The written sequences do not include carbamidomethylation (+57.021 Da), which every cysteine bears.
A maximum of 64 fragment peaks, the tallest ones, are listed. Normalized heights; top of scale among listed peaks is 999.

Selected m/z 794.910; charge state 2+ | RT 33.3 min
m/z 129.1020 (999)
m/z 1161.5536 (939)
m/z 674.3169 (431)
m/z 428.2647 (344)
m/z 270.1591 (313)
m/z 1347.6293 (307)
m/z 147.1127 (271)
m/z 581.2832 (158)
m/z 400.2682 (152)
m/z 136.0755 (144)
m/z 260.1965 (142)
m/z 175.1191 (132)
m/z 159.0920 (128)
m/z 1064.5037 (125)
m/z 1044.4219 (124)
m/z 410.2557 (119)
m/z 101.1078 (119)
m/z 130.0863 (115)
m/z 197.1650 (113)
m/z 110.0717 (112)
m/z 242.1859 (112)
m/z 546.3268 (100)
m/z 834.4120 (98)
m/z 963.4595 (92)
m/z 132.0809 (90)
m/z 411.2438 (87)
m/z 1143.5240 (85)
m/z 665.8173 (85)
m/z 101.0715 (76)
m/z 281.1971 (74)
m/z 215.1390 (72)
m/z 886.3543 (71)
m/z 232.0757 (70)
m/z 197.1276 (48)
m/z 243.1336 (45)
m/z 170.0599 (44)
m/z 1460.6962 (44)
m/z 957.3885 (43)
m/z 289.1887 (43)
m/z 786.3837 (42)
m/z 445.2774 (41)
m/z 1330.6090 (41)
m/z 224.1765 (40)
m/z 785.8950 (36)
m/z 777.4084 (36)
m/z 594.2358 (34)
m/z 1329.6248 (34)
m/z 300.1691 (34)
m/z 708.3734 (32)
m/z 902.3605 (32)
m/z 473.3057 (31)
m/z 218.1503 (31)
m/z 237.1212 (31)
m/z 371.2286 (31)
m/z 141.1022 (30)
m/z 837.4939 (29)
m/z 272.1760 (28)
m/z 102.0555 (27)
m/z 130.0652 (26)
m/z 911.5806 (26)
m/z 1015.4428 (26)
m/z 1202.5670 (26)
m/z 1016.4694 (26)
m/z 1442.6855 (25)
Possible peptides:
  KIWPTECQTGQLK - 99%
Modified residues: only the fixed ones
Chemical formula: C70H113N19O21S
Share of listed intensity explained: 70%
Bond coverage: 9 of 12
Protein: Cilia- and flagella-associated protein 52 (CFAP52, Q8N1V2)
Taxon: Homo sapiens
Order taken from the database: K1-I2, C7-Q8, G10-Q11
Peak labels: 101.0715: imm(Q); 101.1078: a1; 102.0555: imm(E); 129.1020: y1-H2O; 130.0863: y1-NH3; 147.1127: y1; 159.0920: imm(W); 224.1765: b2-H2O; 242.1859: b2; 260.1965: y2; 272.1760: internal IW-CO; 300.1691: internal IW; 371.2286: y3-NH3; 400.2682: a3; 410.2557: b3-H2O; 411.2438: b3-NH3; 428.2647: b3; 445.2774: y4; 546.3268: y5; 581.2832: y10++; 674.3169: y11++; 785.8950: prec-H2O++; 834.4120: y7; 963.4595: y8; 1064.5037: y9; 1161.5536: y10; 1329.6248: b11; 1330.6090: y11-NH3; 1347.6293: y11

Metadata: The sample was obtained from Homo sapiens. Conditions of this sample: material: ejaculated spermatozoa. Digestion enzyme: trypsin. The peptide ions were fragmented by HCD.